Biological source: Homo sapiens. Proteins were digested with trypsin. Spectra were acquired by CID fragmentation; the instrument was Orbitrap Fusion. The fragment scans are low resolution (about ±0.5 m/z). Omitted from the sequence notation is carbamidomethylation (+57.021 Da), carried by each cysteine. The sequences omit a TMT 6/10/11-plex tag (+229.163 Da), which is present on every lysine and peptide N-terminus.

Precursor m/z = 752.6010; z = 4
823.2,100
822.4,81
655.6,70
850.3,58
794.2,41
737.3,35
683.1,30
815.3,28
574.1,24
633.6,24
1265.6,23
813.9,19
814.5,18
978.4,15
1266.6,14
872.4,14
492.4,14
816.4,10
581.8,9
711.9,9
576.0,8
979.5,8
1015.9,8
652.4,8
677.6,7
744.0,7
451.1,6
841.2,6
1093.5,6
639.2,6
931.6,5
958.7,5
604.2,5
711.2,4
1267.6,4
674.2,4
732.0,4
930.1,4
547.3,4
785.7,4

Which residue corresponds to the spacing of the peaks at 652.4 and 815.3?
A residue mass of 163.1, that of tyrosine (Y), matches the observed gap of 162.9.

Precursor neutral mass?
Applying (m/z − 1.00728) × 4 yields 3006.375 Da.

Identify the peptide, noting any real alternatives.
VCYYYDGDVGNYYYGQGHPMK
Reliability: 0.99
Close rivals: none

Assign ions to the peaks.
822.4 [y12++], 655.6 [y9++], 850.3 [b12++], 794.2 [y11++], 737.3 [y10++], 683.1 [b9++], 815.3 [b4], 574.1 [y8++], 1265.6 [b8], 813.9 [y12-NH3++ or y12-H2O++], 978.4 [b5], 1266.6 [b8 iso1], 872.4 [y13++], 492.4 [y7++], 816.4 [b4 iso1], 581.8 [y13+++], 576.0 [b7++ or y13-NH3+++], 979.5 [b5 iso1], 1015.9 [y16++], 652.4 [b3], 677.6 [y16+++], 1093.5 [b6], 639.2 [y15+++], 931.6 [b13++], 604.2 [y3], 711.2 [b10++], 732.0 [y17+++]

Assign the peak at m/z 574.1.
Peak at m/z 574.1, assigned y8++: the last 8 residues (YGQGHPMK), charge 2+.